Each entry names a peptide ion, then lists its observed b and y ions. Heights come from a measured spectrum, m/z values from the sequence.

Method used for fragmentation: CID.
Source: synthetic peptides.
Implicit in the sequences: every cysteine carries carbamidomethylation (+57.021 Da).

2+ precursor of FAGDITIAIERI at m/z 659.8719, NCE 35
219.113	4	b2
288.203	11	y2
417.246	56	y3
522.308	1	y9^2
530.330	15	y4
550.819	12	y10^2
586.338	26	y11^2
594.325	100	b11^2
601.367	3	y5
605.293	1	b6
714.451	2	y6
718.377	1	b7
789.414	6	b8
902.498	93	b9
1031.541	16	b10
1187.642	4	b11

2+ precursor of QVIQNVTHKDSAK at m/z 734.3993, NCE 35
305.182	43	y3
420.209	29	y4
548.304	29	y5
620.836	100	y11^2
661.347	86	b12^2
670.370	71	y12^2
685.363	43	y6
786.410	71	y7
885.479	29	y8
999.522	43	y9
1048.590	14	b9
1127.580	29	y10
1163.617	29	b10
1240.664	29	y11

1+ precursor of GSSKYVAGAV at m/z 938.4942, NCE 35
360.188	2	b4
523.251	10	b5
579.314	3	y6
622.320	26	b6
693.357	42	b7
707.409	4	y7
750.378	21	b8
794.441	5	y8
821.415	100	b9
881.473	18	y9